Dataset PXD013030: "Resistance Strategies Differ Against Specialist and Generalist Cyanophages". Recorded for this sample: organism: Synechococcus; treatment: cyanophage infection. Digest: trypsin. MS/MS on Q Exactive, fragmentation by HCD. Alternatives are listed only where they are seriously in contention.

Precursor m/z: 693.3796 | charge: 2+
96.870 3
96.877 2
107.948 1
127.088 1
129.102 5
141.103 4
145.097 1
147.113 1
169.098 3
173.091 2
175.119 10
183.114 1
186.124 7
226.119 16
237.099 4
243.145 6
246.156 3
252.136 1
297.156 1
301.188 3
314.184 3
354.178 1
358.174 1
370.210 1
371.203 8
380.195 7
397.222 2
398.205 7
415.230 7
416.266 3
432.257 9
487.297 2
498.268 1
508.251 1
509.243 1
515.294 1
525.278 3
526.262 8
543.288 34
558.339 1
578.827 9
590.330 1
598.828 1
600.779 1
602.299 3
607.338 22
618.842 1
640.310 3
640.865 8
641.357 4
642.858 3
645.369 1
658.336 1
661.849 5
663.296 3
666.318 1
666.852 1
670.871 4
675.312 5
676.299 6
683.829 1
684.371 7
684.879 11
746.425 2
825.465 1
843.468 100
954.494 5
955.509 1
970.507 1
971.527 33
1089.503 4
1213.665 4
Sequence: TAGK[Carbamidomethyl]QPTSAAAVAR
How sure: probable
Next best: none
Theoretical neutral mass: 1384.7423 Da
Cleavages seen: 12 of 13
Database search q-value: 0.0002
Neutral mass: 1384.745 Da
Fragment ions: 175.119 y1 | 246.156 y2 | 416.266 y4 | 487.297 y5 | 558.339 y6 | 645.369 y7 | 746.425 y8 | 843.468 y9 | 971.527 y10 | 578.827 y11 2+ | 1213.665 y12 | 607.338 y12 2+ | 642.858 y13 2+ | 173.091 b2 | 415.230 b4 | 543.288 b5 | 371.203 b7 2+ | 970.507 b10 | 314.184 y7-H2O 2+ | 825.465 y9-H2O | 954.494 y10-NH3 | 598.828 y12-NH3 2+ | 397.222 b4-H2O | 398.205 b4-NH3 | 525.278 b5-H2O | 526.262 b5-NH3 | 145.097 a2 | 515.294 a5 | 684.371 parent-H2O 2+ | 226.119 QP internal | 243.145 GK[Carbamidomethyl] internal | 684.879 parent-H2O 2+ M+1